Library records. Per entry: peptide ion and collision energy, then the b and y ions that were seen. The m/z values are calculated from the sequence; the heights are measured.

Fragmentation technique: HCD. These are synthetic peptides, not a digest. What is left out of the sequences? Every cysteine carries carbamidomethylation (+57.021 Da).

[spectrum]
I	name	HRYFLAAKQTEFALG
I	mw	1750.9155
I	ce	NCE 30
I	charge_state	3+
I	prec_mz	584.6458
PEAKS
{189.123, 58} y2
{229.119, 8} b3^2
{260.160, 4} y3
{294.167, 10} b2
{302.653, 4} b4^2
{359.195, 6} b5^2
{394.714, 7} b6^2
{430.232, 4} b7^2
{457.231, 3} b3
{494.280, 3} b8^2
{558.309, 9} b9^2
{604.299, 8} b4
{608.833, 5} b10^2
{673.354, 37} b11^2
{717.383, 15} b5
{729.885, 3} y13^2
{746.888, 30} b12^2
{782.407, 100} b13^2
{788.420, 15} b6
{859.457, 24} b7
{987.552, 4} b8

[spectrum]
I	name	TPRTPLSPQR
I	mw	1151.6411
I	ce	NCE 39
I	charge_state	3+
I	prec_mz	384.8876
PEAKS
{175.119, 91} y1
{199.108, 13} b2
{200.619, 24} y3^2
{228.632, 17} b4^2
{244.135, 9} y4^2
{303.178, 33} y2
{355.209, 22} b3
{400.230, 100} y3
{456.257, 67} b4
{487.262, 81} y4
{526.304, 13} y9^2
{600.346, 7} y5
{666.393, 13} b6

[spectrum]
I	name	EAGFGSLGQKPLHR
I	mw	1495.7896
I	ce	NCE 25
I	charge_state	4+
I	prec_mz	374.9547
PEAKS
{175.119, 20} y1
{201.087, 2} b2
{258.108, 1} b3
{261.661, 7} y4^2
{279.168, 5} y7^3
{312.178, 6} y2
{316.863, 12} y8^3
{325.708, 9} y5^2
{345.873, 7} y9^3
{364.881, 14} y10^3
{389.738, 4} y6^2
{413.903, 5} y11^3
{418.248, 100} y7^2
{425.262, 3} y3
{432.911, 2} y12^3
{474.791, 42} y8^2
{518.307, 14} y9^2
{522.315, 66} y4
{546.817, 84} y10^2
{620.352, 2} y11^2
{648.862, 3} y12^2
{650.410, 11} y5
{778.468, 1} y6
{835.490, 2} y7

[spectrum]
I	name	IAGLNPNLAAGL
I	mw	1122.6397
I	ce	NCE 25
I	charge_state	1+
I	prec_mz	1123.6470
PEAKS
{185.128, 1} b2
{242.150, 1} b3
{260.160, 1} y3
{331.198, 1} y4
{355.234, 1} b4
{444.282, 2} y5
{469.277, 12} b5
{558.325, 1} y6
{566.330, 5} b6
{655.377, 100} y7
{680.373, 22} b7
{769.420, 16} y8
{793.457, 38} b8
{864.494, 40} b9
{882.504, 1} y9
{935.531, 36} b10
{939.526, 8} y10
{992.552, 11} b11
{1010.563, 2} y11

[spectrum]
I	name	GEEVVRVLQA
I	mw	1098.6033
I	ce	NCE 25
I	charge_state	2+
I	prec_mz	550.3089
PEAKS
{187.071, 100} b2
{218.114, 74} y2
{316.114, 81} b3
{331.198, 17} y3
{335.680, 4} b6^2
{385.214, 9} b7^2
{392.756, 1} y7^2
{415.182, 39} b4
{430.266, 6} y4
{441.756, 23} b8^2
{457.277, 8} y8^2
{505.785, 51} b9^2
{514.251, 10} b5
{521.798, 1} y9^2
{586.367, 44} y5
{670.352, 21} b6
{685.436, 76} y6
{769.420, 32} b7
{784.504, 41} y7
{882.504, 85} b8
{913.547, 38} y8
{1010.563, 4} b9

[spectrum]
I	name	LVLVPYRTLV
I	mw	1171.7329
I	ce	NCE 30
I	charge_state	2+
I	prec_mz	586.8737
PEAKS
{118.086, 1} y1
{213.160, 51} b2
{231.170, 1} y2
{326.244, 46} b3
{374.721, 19} y6^2
{424.255, 1} y7^2
{425.312, 4} b4
{488.319, 1} y4
{651.382, 2} y5
{748.435, 100} y6
{847.504, 17} y7
{942.577, 1} b8
{960.588, 29} y8
{1055.661, 1} b9
{1059.656, 1} y9

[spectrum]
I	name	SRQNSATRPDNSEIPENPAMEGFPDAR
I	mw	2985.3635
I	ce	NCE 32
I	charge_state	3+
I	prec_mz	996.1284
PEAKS
{175.119, 9} y1
{244.140, 5} b2
{246.156, 100} y2
{451.234, 10} b8^2
{458.236, 5} y4
{486.242, 2} b4
{557.273, 64} b10^2
{605.304, 2} y5
{614.295, 4} b11^2
{644.311, 3} b6
{657.811, 2} b12^2
{662.326, 13} y6
{715.822, 4} y13^2
{722.332, 23} b13^2
{745.359, 2} b7
{772.364, 3} y14^2
{778.874, 13} b14^2
{791.368, 4} y7
{891.922, 12} b16^2
{901.460, 1} b8
{922.409, 4} y8
{948.943, 11} b17^2
{993.446, 3} y9
{997.470, 7} b18^2
{1032.988, 4} b19^2
{1090.499, 11} y10
{1113.540, 4} b10
{1163.030, 7} b21^2
{1191.541, 3} b22^2
{1204.542, 7} y11
{1251.072, 4} y23^2
{1265.075, 6} b23^2
{1313.601, 2} b24^2
{1333.584, 3} y12
{1371.115, 49} b25^2
{1372.122, 42} y25^2
{1430.637, 15} y13
{1543.721, 2} y14
{1873.839, 5} y17